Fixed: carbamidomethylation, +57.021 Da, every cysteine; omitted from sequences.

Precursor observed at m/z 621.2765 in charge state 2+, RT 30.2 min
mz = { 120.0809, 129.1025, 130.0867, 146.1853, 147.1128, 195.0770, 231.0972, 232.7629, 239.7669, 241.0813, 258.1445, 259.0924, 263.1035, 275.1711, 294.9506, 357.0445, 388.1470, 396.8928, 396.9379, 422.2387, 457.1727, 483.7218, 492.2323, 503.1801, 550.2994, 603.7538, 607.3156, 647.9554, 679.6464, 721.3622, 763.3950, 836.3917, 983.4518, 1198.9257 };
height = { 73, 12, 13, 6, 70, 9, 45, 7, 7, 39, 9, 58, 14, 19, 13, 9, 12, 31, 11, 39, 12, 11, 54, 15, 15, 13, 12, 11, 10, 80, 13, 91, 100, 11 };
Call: EEFDGNQFQK - confident
Molecular formula: C54H76N14O20
Calculated mass: 1240.5360 Da
Mass error: +1.9 ppm
Observed mass: 1240.538 Da
Assignments:
147.1128 → y1
275.1711 → y2
422.2387 → y3
550.2994 → y4
721.3622 → y6
836.3917 → y7
983.4518 → y8
492.2323 → y8^2
259.0924 → b2
129.1025 → y1-H2O
130.0867 → y1-NH3
258.1445 → y2-NH3
483.7218 → y8-NH3^2
241.0813 → b2-H2O
388.1470 → b3-H2O
503.1801 → b4-H2O
231.0972 → a2
263.1035 → internal FD
120.0809 → Imm-F

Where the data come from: Biological source: Homo sapiens. Ions fragmented via HCD.